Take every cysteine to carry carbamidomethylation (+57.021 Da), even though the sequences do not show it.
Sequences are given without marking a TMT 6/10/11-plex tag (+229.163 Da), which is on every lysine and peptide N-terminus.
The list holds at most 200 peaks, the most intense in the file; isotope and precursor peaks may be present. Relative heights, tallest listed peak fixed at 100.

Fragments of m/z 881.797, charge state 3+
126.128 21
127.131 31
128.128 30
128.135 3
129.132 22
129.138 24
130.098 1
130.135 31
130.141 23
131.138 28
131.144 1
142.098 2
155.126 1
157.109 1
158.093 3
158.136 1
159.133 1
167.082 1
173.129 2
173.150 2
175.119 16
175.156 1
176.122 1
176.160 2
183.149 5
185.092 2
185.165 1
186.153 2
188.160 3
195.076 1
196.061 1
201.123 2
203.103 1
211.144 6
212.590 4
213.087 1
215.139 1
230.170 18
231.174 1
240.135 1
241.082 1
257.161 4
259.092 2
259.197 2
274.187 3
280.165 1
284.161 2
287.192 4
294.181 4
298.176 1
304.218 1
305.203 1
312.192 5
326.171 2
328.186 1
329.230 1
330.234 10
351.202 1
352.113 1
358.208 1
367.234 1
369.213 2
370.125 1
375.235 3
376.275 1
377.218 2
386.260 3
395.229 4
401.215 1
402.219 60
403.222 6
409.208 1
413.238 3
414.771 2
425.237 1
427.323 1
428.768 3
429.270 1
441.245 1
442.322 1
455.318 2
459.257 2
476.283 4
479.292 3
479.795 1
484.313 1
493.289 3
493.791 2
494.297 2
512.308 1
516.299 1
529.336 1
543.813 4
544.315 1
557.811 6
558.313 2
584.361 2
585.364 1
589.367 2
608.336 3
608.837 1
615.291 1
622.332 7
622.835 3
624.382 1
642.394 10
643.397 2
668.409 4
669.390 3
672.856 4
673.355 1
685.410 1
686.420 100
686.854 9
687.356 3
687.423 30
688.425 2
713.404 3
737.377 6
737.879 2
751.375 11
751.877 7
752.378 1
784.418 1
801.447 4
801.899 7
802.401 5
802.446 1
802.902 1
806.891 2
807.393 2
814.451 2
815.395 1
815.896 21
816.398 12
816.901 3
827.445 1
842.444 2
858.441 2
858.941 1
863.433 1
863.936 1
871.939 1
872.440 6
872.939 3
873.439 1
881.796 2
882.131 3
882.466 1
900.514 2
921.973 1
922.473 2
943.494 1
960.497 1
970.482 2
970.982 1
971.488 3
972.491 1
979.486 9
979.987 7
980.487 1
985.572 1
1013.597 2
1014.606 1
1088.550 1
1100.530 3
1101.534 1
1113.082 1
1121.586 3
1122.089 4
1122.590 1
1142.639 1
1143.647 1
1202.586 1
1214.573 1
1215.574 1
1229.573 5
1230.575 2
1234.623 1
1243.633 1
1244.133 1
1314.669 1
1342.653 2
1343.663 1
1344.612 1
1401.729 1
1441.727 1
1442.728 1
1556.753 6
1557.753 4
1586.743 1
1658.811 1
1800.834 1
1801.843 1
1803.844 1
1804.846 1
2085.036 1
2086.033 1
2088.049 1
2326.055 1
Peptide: GDPKEEEEEELVDPLTTVR (firm)
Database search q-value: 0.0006
Source protein: Cytochrome b-c1 complex subunit 6, mitochondrial (Uqcrh, P99028)
Residues: 14-32
Protein's organism: Mus musculus
Stretches of unproven order: P3-K4
Peak identities:
ion	m/z
y1	175.119
y2	274.187
y3	375.235
y4	476.283
y5	589.367
y6	686.420
y7	801.447
y8	900.514
y9	1013.597
y10	1142.639
y14	1658.811
y17++	1121.586
b1	287.192
b2	402.219
b4++	428.768
b5	985.572
b5++	493.289
b6++	557.811
b7++	622.332
b8++	686.854
b9++	751.375
b10++	815.896
b11++	872.440
b12++	921.973
b13++	979.486
y1-H2O	157.109
y1-NH3	158.093
y2-NH3	257.161
y3-NH3	358.208
y4-NH3	459.257
y6-H2O	668.409
y6-NH3	669.390
y7-NH3	784.418
y17-NH3++	1113.082
b10-H2O++	806.891
b11-H2O++	863.433
b13-H2O++	970.482
a1	259.197
precursor+++	881.796
int. TV-CO	173.129
int. PL-CO	183.149
int. DP-CO	185.092
int. TV	201.123
int. TT	203.103
int. PL	211.144
int. DP	213.087
int. LT	215.139
int. EE-H2O	241.082
int. EE	259.092
int. PLT-H2O	294.181
int. PLT	312.192
int. DPL	326.171
int. LVD	328.186
int. PLTT	413.238
int. LVDP	425.237
int. PK-CO	427.323
int. PK	455.318
int. PLTTV	512.308
int. PKE	584.361
int. PKEE	713.404
int. PKEEE	842.444
int. PKEEEE	971.488
intact tag	230.170
reporter	126.128
reporter	127.131
reporter	128.128
reporter	128.135
reporter	129.132
reporter	129.138
reporter	130.135
reporter	130.141
reporter	131.138
reporter	131.144
y1 iso1	176.122
intact tag iso1	231.174
b2 iso1	403.222
b4++ iso1	429.270
b5++ iso1	493.791
b5++ iso2	494.297
b6++ iso1	558.313
int. PKE iso1	585.364
b7++ iso1	622.835
b8++ iso1	687.356
y6 iso1	687.423
y6 iso2	688.425
b9++ iso1	751.877
b9++ iso2	752.378
y7 iso1	802.446
b10-H2O++ iso1	807.393
b10++ iso1	816.398
b10++ iso2	816.901
b11-H2O++ iso1	863.936
b11++ iso1	872.939
b11++ iso2	873.439
precursor+++ iso1	882.131
precursor+++ iso2	882.466
b13-H2O++ iso1	970.982
int. PKEEEE iso1	972.491
b13++ iso1	979.987
b13++ iso2	980.487
y9 iso1	1014.606
y17++ iso1	1122.089
y17++ iso2	1122.590
y10 iso1	1143.647

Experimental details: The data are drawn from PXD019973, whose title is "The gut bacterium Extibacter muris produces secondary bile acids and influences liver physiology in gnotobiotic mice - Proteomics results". The sample was taken from Mus musculus. Conditions of this sample: material: liver. The protease here was trypsin. Analysis was carried out on Q Exactive HF.